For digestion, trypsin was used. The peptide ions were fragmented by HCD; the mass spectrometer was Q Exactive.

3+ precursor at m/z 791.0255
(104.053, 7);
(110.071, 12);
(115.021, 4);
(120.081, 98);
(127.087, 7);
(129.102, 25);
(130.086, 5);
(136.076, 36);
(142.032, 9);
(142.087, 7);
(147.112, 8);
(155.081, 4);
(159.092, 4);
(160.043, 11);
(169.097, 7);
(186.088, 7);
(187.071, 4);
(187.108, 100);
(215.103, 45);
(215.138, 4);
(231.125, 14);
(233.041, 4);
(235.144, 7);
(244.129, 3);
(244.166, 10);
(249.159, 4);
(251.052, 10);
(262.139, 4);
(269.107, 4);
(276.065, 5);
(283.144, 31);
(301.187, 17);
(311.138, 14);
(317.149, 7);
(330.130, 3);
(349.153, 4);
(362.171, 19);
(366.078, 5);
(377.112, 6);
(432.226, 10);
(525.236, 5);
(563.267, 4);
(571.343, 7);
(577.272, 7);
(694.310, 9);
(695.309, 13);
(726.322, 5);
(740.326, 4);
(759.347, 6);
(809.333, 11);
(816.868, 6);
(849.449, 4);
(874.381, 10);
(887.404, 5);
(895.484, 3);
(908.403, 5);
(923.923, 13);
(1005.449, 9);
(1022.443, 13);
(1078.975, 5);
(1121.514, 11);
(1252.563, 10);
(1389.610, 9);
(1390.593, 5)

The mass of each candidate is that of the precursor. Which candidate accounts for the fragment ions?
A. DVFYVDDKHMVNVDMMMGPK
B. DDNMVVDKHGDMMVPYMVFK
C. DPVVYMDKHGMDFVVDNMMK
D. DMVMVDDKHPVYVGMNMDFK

A, which is DVFYVDDKHMVNVDMMMGPK.

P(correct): 99%
Annotated peaks: 187.11 [a2], 120.08 [imm(F)], 215.10 [b2], 136.08 [imm(Y)], 283.14 [internal FY-CO], 129.10 [y1-H2O], 362.17 [b3], 301.19 [y3], 311.14 [internal FY], 695.31 [y12++], 1022.44 [y9], 923.92 [y16++], 110.07 [imm(H)], 809.33 [y7], 1121.51 [y10], 432.23 [y4], 244.17 [y2], 1252.56 [y11], 874.38 [y15++], 694.31 [y6], 1389.61 [y12], 1005.45 [y17++], 147.11 [y1], 127.09 [internal GP-CO], 104.05 [imm(M)], 759.35 [y13++], 816.87 [y14++], 908.40 [y8], 1078.98 [y18++], 130.09 [y1-NH3], 525.24 [b4], 563.27 [y5], 155.08 [internal GP], 269.11 [internal HM], 330.13 [internal VDD], 244.13 [internal DK]